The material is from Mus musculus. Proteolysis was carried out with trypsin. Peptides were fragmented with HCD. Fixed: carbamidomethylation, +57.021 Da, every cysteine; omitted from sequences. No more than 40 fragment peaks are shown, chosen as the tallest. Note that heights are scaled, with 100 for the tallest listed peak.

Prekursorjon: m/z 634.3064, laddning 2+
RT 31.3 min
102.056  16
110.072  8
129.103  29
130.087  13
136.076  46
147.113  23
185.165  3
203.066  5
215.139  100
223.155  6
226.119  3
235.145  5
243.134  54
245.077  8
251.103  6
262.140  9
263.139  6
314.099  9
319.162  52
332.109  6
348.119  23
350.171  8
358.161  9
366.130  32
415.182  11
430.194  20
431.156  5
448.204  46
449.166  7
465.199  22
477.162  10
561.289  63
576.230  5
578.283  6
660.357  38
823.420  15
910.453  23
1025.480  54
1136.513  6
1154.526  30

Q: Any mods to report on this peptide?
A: No modifications to list.

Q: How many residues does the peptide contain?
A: Residues: 11.

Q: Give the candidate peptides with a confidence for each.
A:
#1 IEDSYVLEGDK (confidence 99%)

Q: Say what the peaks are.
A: {"147.11": "y1", "262.14": "y2", "319.16": "y3", "448.20": "y4", "561.29": "y5", "660.36": "y6", "823.42": "y7", "910.45": "y8", "1025.48": "y9", "1154.53": "y10", "243.13": "b2", "358.16": "b3", "129.10": "y1-H2O", "130.09": "y1-NH3", "430.19": "y4-H2O", "1136.51": "y10-H2O", "215.14": "a2", "203.07": "int(DS)", "235.15": "int(YV-CO)", "245.08": "int(ED)", "251.10": "int(SY)", "263.14": "int(YV)", "314.10": "int(EDS-H2O)", "332.11": "int(EDS)", "348.12": "int(DSY-H2O)", "350.17": "int(SYV)", "366.13": "int(DSY)", "415.18": "int(LEGD)", "465.20": "int(DSYV)", "102.06": "E immonium", "136.08": "Y immonium"}

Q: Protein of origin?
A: Alpha-1,3-mannosyl-glycoprotein 4-beta-N-acetylglucosaminyltransferase C (Mgat4c, Q9D306), residues 43 to 53.

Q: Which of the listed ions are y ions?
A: y1, y2, y3, y4, y5, y6, y7, y8, y9 and y10.

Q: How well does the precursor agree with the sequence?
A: Calculated m/z: 634.3063; error: +0.2 ppm.